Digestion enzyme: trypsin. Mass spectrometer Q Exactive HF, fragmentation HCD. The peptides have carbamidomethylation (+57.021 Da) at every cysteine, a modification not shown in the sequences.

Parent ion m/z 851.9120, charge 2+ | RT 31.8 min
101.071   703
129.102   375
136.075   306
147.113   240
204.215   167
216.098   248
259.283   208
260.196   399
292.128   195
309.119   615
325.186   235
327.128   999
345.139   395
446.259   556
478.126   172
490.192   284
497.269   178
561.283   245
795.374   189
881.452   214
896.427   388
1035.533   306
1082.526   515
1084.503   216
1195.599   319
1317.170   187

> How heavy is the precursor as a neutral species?
1701.809 Da, the result of (m/z minus 1.00728) times 2.

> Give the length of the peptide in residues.
Number of residues: 15.

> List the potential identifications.
ESQYLSVTSFDGEIK
P(correct): 99%
Alternatives: none close

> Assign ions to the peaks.
* 327.128 = b3-H2O
* 101.071 = Q immonium
* 446.259 = y4
* 1082.526 = y10
* 260.196 = y2
* 345.139 = b3
* 896.427 = y8
* 129.102 = y1-H2O
* 1195.599 = y11
* 136.075 = Y immonium
* 490.192 = b4-H2O
* 216.098 = int. SQ
* 561.283 = y5
* 147.113 = y1
* 292.128 = int. QY
* 795.374 = y7

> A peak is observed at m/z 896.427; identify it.
m/z 896.427: y8, the last 8 residues (TSFDGEIK), charge 1+.

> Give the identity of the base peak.
That peak, m/z 327.128, is b3-H2O: the first 3 residues (ESQ), charge 1+ after loss of water.

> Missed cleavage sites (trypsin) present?
No missed cleavages.

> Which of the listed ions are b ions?
b3.